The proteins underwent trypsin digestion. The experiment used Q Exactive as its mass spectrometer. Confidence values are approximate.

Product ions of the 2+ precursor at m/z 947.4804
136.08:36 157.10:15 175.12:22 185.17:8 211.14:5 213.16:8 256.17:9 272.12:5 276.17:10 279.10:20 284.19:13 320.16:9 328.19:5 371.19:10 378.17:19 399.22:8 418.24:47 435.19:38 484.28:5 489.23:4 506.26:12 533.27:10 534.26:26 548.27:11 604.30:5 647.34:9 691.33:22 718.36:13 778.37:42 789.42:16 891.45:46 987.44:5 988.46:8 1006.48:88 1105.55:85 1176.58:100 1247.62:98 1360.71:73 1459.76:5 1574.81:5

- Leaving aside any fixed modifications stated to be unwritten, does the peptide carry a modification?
  No modification to report.

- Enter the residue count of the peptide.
  Number of residues: 19.

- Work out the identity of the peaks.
  175.12 is y1, 276.17 is y2, 418.24 is y4, 533.27 is y5, 604.30 is y6, 691.33 is y7, 778.37 is y8, 891.45 is y9, 1006.48 is y10, 1105.55 is y11, 1176.58 is y12, 1247.62 is y13, 1360.71 is y14, 1459.76 is y15, 1574.81 is y16, 157.10 is b2, 320.16 is b3, 435.19 is b4, 534.26 is b5, 647.34 is b6, 789.42 is b8, 506.26 is a5, 185.17 is int. VL-28, 213.16 is int. VL, 256.17 is int. LAA, 279.10 is int. YD, 328.19 is int. DVL, 378.17 is int. VYD, 399.22 is int. DVLA, 136.08 is Y immonium

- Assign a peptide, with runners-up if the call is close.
  GVYDVLAAVDLSSADAATR
Reliability: confident

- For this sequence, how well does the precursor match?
  The computed m/z is 947.4813; the error is therefore -0.9 ppm.

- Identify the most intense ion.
  m/z 1176.58: y12, the last 12 residues (AVDLSSADAATR), charge 1+.